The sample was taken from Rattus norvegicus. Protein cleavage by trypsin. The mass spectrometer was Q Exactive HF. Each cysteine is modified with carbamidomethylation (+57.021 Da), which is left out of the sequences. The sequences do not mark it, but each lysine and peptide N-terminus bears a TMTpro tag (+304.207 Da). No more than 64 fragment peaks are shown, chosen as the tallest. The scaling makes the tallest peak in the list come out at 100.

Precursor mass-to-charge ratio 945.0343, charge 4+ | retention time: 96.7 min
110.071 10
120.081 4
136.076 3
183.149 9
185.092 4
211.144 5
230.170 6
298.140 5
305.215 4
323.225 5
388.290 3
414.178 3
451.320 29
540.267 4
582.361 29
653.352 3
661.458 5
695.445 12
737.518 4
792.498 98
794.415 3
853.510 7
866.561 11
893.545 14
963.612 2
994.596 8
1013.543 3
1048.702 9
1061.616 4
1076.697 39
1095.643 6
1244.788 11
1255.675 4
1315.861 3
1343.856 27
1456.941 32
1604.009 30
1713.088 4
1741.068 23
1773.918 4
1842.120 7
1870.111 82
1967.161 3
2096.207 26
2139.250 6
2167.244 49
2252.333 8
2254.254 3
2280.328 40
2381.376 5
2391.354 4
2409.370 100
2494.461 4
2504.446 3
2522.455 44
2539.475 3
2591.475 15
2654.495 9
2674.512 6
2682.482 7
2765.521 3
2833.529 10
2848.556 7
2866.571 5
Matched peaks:
2409.370 → b16
792.498 → y4
1870.111 → b11
2167.244 → b14
2522.455 → b17
2280.328 → b15
1076.697 → b4
1456.941 → b8
1604.009 → b9
582.361 → y2
451.320 → y1
1343.856 → b7
2096.207 → b13
1741.068 → b10
893.545 → y5
695.445 → y3
866.561 → b2
1244.788 → b6
110.071 → imm H
2654.495 → a18
1048.702 → a4
183.149 → internal PI-CO
994.596 → y6
2252.333 → a15
2682.482 → b18
1842.120 → a11
2139.250 → a14
1095.643 → y7
211.144 → internal PI
2866.571 → b20-H2O
2381.376 → a16
298.140 → internal PEA
120.081 → imm F
1255.675 → y8
2391.354 → b16-H2O
305.215 → cleaved tag
737.518 → b1
540.267 → internal PEAIE
2494.461 → a17
653.352 → internal PEAIEL
2504.446 → b17-H2O
1967.161 → b12
1315.861 → a7
414.178 → internal FHE
2765.521 → b19-H2O
963.612 → b3
Match: KEPIPAVIFHEPEAIELCTTTPLMK, probability 99%
Modifications: only the fixed ones
Formula: C154[13C]21H285N33[15N]6O47S2
Calculated monoisotopic mass: 3776.1078 Da
Mass error: +0.1 ppm
Matched intensity: 90%
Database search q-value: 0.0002
Observed mass: 3776.108 Da